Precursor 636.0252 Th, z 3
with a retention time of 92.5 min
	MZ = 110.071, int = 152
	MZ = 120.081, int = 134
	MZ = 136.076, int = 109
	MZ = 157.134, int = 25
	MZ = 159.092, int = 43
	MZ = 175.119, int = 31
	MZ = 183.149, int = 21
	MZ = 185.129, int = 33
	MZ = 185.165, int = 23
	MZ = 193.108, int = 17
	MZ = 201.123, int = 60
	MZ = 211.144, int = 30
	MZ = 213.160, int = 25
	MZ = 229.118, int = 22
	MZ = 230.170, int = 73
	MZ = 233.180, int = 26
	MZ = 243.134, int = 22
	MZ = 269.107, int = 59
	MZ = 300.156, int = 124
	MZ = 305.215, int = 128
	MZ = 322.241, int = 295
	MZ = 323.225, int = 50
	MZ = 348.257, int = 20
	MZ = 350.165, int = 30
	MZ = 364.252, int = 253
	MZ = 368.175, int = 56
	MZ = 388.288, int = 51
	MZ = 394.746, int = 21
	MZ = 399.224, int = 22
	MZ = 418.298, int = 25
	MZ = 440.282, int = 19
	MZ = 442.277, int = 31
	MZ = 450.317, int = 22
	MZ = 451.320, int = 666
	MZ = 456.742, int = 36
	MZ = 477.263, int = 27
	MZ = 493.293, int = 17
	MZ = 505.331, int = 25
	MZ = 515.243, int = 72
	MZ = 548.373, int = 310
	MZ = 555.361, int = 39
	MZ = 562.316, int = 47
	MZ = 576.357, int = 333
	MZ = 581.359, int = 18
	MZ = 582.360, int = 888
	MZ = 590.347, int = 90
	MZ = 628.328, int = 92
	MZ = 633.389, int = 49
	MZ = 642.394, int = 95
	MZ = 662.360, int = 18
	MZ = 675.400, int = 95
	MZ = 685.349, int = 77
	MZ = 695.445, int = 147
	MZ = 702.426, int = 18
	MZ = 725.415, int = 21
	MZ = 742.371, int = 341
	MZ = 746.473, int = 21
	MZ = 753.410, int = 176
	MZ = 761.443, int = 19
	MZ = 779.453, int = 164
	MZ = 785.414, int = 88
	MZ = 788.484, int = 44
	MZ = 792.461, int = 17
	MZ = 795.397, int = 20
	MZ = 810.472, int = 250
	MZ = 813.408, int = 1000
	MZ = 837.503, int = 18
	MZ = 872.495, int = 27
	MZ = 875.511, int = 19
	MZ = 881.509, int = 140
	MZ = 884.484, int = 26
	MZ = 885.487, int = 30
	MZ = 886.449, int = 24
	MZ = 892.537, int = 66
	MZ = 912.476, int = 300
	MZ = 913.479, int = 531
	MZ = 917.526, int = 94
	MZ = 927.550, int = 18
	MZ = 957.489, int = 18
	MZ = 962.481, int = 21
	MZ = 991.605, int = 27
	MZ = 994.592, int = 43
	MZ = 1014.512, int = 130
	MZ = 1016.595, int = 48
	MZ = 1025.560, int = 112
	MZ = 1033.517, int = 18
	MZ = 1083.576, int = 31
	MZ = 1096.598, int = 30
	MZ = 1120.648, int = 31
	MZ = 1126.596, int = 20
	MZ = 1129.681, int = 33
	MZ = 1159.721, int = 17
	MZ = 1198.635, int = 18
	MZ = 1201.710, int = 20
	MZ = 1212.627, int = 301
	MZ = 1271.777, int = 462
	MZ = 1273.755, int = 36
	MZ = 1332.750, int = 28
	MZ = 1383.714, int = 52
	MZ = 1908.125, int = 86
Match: HMVFLGGAVLADIMK(tmtpro) 0.99
Mods: a TMTpro tag on K15; Formula: C81[13C]7H145N19[15N]2O21S2; Theoretical neutral mass: 1905.0541 Da; Bond coverage: 13 of 14; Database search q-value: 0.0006; Protein match: Actin-related protein 2 (Actr2, Q5M7U6); Protein positions: 352-366; Taxon: Rattus norvegicus; Measured neutral mass: 1905.054 Da; Residues the ladder does not order: H1-M2
Interpreted peaks: immonium H = 110.071, immonium F = 120.081, internal LA-CO = 157.134, internal LA = 185.129, internal VL-CO = 185.165, internal DI-CO = 201.123, internal VL = 213.160, internal DI = 229.118, b2 = 269.107, internal LAD = 300.156, tag ion = 305.215, b3-H2O = 350.165, b3 = 368.175, internal VLAD = 399.224, y1 = 451.320, b9++ = 456.742, b4 = 515.243, y2 = 582.360, b5 = 628.328, b6 = 685.349, y3 = 695.445, b7 = 742.371, y12-NH3++ = 761.443, a8 = 785.414, y4-H2O = 792.461, b8-H2O = 795.397, y4 = 810.472, b8 = 813.408, y5 = 881.509, a9 = 884.484, b9 = 912.476, y6 = 994.592, b10 = 1025.560, b11 = 1096.598

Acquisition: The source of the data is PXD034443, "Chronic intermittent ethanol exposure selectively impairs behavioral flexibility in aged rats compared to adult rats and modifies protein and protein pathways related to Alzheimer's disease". Organism: Rattus norvegicus. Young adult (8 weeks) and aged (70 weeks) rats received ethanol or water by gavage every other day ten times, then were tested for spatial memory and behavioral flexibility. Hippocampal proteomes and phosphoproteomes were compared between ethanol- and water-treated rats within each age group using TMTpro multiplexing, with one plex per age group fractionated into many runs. The sample: material: hippocampus; time: young adult (8 weeks old at start); tmt mix: ethanol gavage and water gavage rats; fraction: 12. Protein digestion was performed with trypsin. Instrument for these spectra: Q Exactive HF.